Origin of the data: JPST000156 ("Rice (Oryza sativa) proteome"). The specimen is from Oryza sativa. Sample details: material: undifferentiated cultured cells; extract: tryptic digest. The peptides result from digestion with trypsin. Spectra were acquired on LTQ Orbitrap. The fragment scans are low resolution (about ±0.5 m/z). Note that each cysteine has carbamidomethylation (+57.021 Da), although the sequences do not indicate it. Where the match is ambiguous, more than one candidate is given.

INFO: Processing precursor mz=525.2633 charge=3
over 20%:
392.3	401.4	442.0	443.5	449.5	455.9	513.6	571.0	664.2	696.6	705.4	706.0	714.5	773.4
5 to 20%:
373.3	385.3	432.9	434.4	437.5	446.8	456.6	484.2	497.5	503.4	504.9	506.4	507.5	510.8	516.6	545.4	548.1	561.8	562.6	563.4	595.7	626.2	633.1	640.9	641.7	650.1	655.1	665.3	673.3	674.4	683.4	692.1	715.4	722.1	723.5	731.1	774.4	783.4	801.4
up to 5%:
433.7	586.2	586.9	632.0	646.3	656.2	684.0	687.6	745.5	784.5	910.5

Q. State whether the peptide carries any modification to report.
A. No, nothing to report.

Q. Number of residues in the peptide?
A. Length: 13 residues.

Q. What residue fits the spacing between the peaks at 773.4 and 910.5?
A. The spacing comes out at 137.1. That corresponds to histidine (H), residue mass 137.1.

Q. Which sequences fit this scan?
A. IDRPGSFHTEWTK, 99%

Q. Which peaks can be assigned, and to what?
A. b3 (385.3); y6^2 (401.4); y3 (434.4); y11^3 (449.5); b8^2 (455.9); b9^2 (506.4); b10-H2O^2 (561.8); b10^2 (571.0); y10^2 (595.7); b6 (626.2); y5 (664.2); y5 isotope (665.3); y11^2 (673.3); b12-H2O^2 (705.4); b12^2 (714.5); y12^2 (731.1); b7 (773.4); b7 isotope (774.4); y6 (801.4); b8 (910.5)

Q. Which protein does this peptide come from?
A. 6-phosphogluconate dehydrogenase, decarboxylating 2, chloroplastic (G6PGH2, Q2R480), residues 486 to 498; it is shared, with other genes numbering 2.

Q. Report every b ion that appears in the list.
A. b3, b6, b7, b8, b9, b10 and b12.